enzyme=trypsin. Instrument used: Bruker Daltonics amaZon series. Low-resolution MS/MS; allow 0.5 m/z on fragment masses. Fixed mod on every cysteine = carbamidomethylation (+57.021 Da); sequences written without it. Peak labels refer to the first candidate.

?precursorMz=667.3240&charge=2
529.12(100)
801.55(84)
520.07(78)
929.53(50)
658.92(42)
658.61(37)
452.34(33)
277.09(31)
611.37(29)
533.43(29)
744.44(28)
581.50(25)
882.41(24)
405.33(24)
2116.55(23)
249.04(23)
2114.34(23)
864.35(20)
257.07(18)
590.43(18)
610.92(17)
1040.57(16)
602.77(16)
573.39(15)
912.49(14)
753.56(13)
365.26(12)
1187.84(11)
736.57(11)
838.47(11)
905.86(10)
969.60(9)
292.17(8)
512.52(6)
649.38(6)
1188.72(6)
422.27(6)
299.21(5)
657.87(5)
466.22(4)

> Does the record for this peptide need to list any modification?
Modifications to report: none.

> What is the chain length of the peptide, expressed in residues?
A total of 11 residues.

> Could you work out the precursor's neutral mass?
Result 1332.633 Da; calc: (m/z − 1.00728) × 2.

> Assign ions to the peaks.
{"365.26": "y3 +FAK", "452.34": "y4 +S", "581.50": "y5 +E", "744.44": "y6 +Y", "801.55": "y7 +G", "929.53": "y8 +Q", "529.12": "y9^2 +Q", "610.92": "y10^2 +Y", "277.09": "b2 +IY", "405.33": "b3 +Q", "533.43": "b4 +Q", "590.43": "b5 +G", "753.56": "b6 +Y", "882.41": "b7 +E", "969.60": "b8 +S", "912.49": "y8-NH3", "1040.57": "y9-NH3", "573.39": "b5-NH3", "736.57": "b6-NH3", "864.35": "b7-H2O", "658.61": "parent-H2O^2"}

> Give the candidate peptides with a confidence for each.
* IYQQGYESFAK - confident

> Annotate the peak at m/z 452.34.
The annotation at m/z 452.34 is y4, which stands for the last 4 residues (SFAK), charge 1+.

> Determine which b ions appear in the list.
b2, b3, b4, b5, b6, b7 and b8.

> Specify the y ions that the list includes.
y3, y4, y5, y6, y7, y8, y9 and y10.

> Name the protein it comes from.
Phasin family protein (dnl_32750, A0A975B8S2), residues 64 to 74.